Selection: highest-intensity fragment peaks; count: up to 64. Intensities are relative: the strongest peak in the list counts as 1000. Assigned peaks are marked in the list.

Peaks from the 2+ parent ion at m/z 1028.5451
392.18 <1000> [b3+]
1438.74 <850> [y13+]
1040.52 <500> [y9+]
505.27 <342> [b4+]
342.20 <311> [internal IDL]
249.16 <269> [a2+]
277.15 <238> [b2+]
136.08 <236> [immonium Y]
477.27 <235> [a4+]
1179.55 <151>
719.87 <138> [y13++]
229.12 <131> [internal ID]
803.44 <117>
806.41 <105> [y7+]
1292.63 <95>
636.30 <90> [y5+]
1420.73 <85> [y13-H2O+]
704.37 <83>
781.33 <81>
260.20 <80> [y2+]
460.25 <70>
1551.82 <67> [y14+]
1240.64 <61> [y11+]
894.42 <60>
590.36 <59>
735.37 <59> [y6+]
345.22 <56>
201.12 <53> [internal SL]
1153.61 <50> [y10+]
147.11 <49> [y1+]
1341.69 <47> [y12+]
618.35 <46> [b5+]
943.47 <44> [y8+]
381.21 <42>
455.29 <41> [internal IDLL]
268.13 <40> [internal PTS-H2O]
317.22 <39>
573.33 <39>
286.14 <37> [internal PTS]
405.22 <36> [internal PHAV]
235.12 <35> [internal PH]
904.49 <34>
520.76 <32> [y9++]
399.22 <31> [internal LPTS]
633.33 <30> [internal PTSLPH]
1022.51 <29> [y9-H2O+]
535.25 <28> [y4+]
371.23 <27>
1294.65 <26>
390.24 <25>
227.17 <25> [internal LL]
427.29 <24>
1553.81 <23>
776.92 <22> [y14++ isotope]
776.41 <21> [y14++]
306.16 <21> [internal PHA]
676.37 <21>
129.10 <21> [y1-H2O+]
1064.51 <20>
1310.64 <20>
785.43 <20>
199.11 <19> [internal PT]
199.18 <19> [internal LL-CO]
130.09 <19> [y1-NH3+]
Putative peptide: YIDLLPTSLPHAVTC[+57.0215]DIK
Estimated confidence: firm, 99%
Mods: carbamidomethylation on C15
Matched intensity: 83%
Cleavages seen: 15 of 17
Protein: Cytochrome P450 2C9 (CYP2C9, P11712)
Protein positions: 358-375
Taxon: Homo sapiens
Stretches of unproven order: Y1-I2, C15-D16

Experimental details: Sampled organism(s): Homo sapiens. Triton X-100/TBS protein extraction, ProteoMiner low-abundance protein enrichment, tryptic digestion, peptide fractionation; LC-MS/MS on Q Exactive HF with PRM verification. Sample conditions: material: liver tissue; method: LC-MS/MS, Q Exactive HF. Protease for the digest: trypsin. The experiment used HCD for fragmentation.